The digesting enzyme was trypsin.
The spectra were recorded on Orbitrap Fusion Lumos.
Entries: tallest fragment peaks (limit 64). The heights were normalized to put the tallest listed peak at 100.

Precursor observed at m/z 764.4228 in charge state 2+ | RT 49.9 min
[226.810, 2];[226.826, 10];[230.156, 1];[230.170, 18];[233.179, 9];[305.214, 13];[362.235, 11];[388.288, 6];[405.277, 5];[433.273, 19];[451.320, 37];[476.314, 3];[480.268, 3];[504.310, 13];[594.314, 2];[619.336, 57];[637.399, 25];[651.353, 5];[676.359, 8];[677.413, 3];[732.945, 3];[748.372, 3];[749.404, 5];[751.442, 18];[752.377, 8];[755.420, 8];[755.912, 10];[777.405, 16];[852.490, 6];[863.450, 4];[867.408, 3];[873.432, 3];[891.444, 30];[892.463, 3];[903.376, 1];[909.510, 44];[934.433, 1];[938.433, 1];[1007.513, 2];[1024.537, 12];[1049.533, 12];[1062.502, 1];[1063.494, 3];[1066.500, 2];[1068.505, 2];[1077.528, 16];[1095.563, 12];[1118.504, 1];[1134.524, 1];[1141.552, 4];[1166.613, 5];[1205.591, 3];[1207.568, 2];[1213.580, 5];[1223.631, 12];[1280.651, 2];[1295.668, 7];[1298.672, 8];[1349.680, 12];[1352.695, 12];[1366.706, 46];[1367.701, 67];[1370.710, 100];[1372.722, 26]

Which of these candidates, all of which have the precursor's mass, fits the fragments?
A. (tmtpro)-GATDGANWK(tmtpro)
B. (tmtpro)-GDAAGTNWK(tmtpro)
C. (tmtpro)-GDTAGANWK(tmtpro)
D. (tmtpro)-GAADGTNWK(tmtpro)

Candidate D. How many b and y ions does each candidate match? 10 for A, 12 for B, 8 for C and 15 for D.

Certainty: high
Peak assignments: 619.336 b4, 909.510 y5, 451.320 y1, 891.444 b7, 637.399 y2, 433.273 b2, 751.442 y3, 1077.528 b8, 777.405 b6, 305.214 cleaved tag, 504.310 b3, 1024.537 y6, 1049.533 a8, 362.235 b1, 755.912 p-NH3²⁺, 755.420 p-H2O²⁺, 676.359 b5, 852.490 y4, 405.277 a2, 1166.613 y8, 863.450 a7, 873.432 b7-H2O, 476.314 a3, 1007.513 y6-NH3